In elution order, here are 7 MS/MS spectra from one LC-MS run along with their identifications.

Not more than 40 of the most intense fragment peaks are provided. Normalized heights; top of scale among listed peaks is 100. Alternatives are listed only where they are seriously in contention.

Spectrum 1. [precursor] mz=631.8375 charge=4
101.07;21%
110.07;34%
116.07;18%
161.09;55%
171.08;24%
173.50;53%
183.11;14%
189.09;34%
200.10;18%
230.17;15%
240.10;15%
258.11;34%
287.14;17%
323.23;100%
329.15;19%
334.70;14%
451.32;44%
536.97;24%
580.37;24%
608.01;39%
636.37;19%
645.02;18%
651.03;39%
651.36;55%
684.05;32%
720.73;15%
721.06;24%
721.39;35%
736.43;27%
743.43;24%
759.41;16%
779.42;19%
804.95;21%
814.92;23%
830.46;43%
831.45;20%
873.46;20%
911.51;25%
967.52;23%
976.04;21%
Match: [TMTpro]-TSSAQVEGGVHSLHSYEK[TMTpro]
ID confidence: 90%
Other contenders: n/a
Mass error: -0.2 ppm
Protein match: Inosine-5'-monophosphate dehydrogenase 2 (Impdh2, P24547)
Observed mass: 2523.321 Da
Order taken from the database: T1-A4, V6-E7, G8-L13
Interpreted peaks: 451.32 [y1] | 580.37 [y2] | 743.43 [y3] | 830.46 [y4] | 967.52 [y5] | 759.41 [y11^2] | 873.46 [y13^2] | 651.36 [b4] | 779.42 [b5] | 814.92 [y12-H2O^2] | 287.14 [internal SAQ] | 101.07 [imm. Q] | 110.07 [imm. H]

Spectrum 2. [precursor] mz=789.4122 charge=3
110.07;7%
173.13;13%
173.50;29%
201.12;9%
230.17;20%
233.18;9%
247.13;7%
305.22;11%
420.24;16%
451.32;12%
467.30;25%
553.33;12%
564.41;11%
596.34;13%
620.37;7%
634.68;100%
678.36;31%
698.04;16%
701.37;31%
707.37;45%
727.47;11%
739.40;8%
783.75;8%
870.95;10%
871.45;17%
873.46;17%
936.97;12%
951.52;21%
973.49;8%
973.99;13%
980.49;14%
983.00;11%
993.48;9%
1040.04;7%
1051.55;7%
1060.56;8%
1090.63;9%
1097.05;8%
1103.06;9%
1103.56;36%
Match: [TMTpro]-DK[TMTpro]K[TMTpro]DEEEDMSLD
ID confidence: 90%
Other contenders: n/a
Mass error: +0.3 ppm
Observed mass: 2365.215 Da
Order taken from the database: K2-D8, M9-S10, L11-D12
Interpreted peaks: 247.13 [y2] | 973.99 [y11^2] | 420.24 [b1] | 951.52 [b8^2] | 1060.56 [b10^2] | 1051.55 [b10-H2O^2] | 783.75 [precursor-NH3^3] | 305.22 [tag ion]

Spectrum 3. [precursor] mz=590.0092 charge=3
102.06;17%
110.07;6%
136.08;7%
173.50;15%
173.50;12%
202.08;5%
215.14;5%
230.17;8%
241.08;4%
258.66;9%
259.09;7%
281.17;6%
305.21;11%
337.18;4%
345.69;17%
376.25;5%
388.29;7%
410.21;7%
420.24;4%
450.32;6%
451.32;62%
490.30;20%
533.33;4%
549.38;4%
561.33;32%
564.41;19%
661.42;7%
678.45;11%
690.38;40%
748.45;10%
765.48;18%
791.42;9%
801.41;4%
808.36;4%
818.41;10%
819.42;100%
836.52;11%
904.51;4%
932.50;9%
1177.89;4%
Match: [TMTpro]-ANAEELASNLK[TMTpro]
ID confidence: 99%
Other contenders: n/a
Mass error: +1.9 ppm
Protein match: ATP-dependent RNA helicase DDX42 (Ddx42, Q810A7)
Observed mass: 1767.006 Da
Order taken from the database: none
Interpreted peaks: 451.32 [y1] | 564.41 [y2] | 678.45 [y3] | 765.48 [y4] | 836.52 [y5] | 376.25 [b1] | 490.30 [b2] | 561.33 [b3] | 690.38 [b4] | 819.42 [b5] | 932.50 [b6] | 661.42 [y3-NH3] | 748.45 [y4-NH3] | 801.41 [b5-H2O] | 533.33 [a3] | 791.42 [a5] | 904.51 [a6] | 202.08 [internal SN] | 241.08 [internal EE-H2O] | 259.09 [internal EE] | 102.06 [imm. E] | 305.21 [tag ion]

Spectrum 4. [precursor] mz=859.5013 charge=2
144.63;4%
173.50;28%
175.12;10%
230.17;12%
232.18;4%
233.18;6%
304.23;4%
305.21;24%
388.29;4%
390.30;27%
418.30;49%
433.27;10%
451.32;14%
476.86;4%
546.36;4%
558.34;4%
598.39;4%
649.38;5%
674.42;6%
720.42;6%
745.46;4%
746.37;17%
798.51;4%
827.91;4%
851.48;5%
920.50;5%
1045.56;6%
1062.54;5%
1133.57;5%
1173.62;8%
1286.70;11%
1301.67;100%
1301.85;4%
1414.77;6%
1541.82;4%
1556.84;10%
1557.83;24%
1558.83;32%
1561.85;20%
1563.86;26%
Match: [TMTpro]-SGSLAAESIFK[TMTpro]
ID confidence: 90%
Other contenders: n/a
Mass error: -1.6 ppm
Protein match: Electron transfer flavoprotein-ubiquinone oxidoreductase, mitochondrial (Etfdh, Q921G7)
Observed mass: 1716.988 Da
Order taken from the database: S1-L4, A6-E7, S8-I9
Interpreted peaks: 451.32 [y1] | 598.39 [y2] | 798.51 [y4] | 649.38 [b4] | 720.42 [b5] | 920.50 [b7] | 305.21 [tag ion]

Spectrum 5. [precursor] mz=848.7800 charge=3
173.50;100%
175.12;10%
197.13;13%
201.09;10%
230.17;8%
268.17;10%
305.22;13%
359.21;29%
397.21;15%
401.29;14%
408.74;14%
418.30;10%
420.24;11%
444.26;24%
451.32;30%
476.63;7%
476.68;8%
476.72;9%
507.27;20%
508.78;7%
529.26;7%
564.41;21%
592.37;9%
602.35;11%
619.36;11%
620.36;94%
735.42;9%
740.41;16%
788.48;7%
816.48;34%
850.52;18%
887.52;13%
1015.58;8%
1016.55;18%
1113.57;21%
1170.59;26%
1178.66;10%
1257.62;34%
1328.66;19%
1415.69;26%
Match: [TMTpro]-DSIPVAELSASGPFESHDLLR
ID confidence: 99%
Other contenders: n/a
Mass error: -0.4 ppm
Protein match: Proteasome maturation protein (Pomp, Q9CQT5)
Observed mass: 2543.318 Da
Order taken from the database: P4-V5, P13-E15, S16-D18
Interpreted peaks: 175.12 [y1] | 401.29 [y3] | 740.41 [y6] | 1113.57 [y9] | 1170.59 [y10] | 1257.62 [y11] | 1328.66 [y12] | 1415.69 [y13] | 420.24 [b1] | 507.27 [b2] | 620.36 [b3] | 816.48 [b5] | 887.52 [b6] | 1016.55 [b7] | 602.35 [b3-H2O] | 592.37 [a3] | 788.48 [a5] | 197.13 [internal PV] | 201.09 [internal AE] | 268.17 [internal PVA] | 397.21 [internal PVAE] | 305.22 [tag ion]

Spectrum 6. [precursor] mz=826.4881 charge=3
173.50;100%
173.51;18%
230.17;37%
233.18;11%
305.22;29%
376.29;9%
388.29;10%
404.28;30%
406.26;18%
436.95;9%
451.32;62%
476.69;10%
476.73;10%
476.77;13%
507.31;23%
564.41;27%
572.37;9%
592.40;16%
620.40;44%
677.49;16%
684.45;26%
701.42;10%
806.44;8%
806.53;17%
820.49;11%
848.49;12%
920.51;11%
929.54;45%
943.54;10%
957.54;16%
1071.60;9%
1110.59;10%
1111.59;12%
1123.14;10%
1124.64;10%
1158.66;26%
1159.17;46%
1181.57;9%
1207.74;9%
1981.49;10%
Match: [TMTpro]-TTLPMFDK[TMTpro]EELLK[TMTpro]
ID confidence: 99%
Other contenders: n/a
Mass error: -0.3 ppm
Protein match: Branched-chain-amino-acid aminotransferase, cytosolic (Bcat1, P24288)
Observed mass: 2476.442 Da
Order taken from the database: P4-M5, F6-D7, K8-E9
Interpreted peaks: 451.32 [y1] | 564.41 [y2] | 677.49 [y3] | 806.53 [y4] | 684.45 [y6^2] | 929.54 [y10^2] | 406.26 [b1] | 507.31 [b2] | 620.40 [b3] | 848.49 [b5] | 1110.59 [b7] | 957.54 [b11^2] | 592.40 [a3] | 820.49 [precursor-H2O^3] | 305.22 [tag ion] | 1111.59 [b7 iso1]

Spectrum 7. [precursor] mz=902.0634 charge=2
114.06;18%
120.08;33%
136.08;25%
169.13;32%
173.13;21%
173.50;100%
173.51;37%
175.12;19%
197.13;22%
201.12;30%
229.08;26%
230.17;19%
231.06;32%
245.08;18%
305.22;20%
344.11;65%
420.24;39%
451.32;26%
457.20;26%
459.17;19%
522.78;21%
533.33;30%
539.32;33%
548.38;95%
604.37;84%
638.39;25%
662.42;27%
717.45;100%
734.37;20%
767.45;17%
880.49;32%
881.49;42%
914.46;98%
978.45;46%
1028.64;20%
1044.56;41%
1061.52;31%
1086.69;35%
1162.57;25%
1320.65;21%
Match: [TMTpro]-DLALPTLLNPK[TMTpro]
ID confidence: 99%
Other contenders: n/a
Mass error: -2.2 ppm
Protein match: Mannosyl-oligosaccharide glucosidase (Mogs, Q80UM7)
Observed mass: 1802.112 Da
Order taken from the database: P5-L7
Interpreted peaks: 451.32 [y1] | 548.38 [y2] | 662.42 [y3] | 1086.69 [y7] | 420.24 [b1] | 533.33 [b2] | 604.37 [b3] | 717.45 [b4] | 1028.64 [b7] | 539.32 [internal PTLLN] | 305.22 [tag ion]

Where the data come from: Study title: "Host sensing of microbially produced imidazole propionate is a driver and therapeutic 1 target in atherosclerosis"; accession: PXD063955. The sample is from Mus musculus. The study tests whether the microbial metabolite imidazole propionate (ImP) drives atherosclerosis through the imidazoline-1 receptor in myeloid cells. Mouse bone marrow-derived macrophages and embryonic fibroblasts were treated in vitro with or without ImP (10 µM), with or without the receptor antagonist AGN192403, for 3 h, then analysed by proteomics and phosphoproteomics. Enzymatic digestion was performed using trypsin. Instrument used: Orbitrap Fusion. Fragmentation used: HCD.